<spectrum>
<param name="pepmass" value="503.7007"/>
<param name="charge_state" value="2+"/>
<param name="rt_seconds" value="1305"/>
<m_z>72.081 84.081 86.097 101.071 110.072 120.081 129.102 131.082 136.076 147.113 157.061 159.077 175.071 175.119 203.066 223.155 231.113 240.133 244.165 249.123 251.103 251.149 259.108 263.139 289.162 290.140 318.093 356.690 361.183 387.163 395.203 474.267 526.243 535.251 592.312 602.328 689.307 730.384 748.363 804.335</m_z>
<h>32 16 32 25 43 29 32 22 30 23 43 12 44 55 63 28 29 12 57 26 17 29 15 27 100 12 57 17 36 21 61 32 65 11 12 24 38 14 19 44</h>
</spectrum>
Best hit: SDDYMGYR
Chance of being right: 99%
Alternative assignments: n/a
Molecular formula: C42H59N11O16S; Monoisotopic mass: 1005.3862 Da; Backbone bonds with an ion: 5 of 7; Neutral mass: 1005.387 Da; Specificity: one end was not made by the enzyme; Stretches of unproven order: S1-D2, G6-Y7
Matched peaks:
y1: 175.119
y3: 395.203
y4: 526.243
y5: 689.307
y6: 804.335
b2: 203.066
b3: 318.093
a2: 175.071
imm. Y: 136.076

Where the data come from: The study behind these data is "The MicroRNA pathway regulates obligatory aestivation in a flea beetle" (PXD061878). The sample analysed here came from Psylliodes chrysocephalus. Sample conditions: material: whole body, adult females (pool of 4). The enzyme used for digestion was trypsin. Note that the data were acquired on Q Exactive with HCD fragmentation.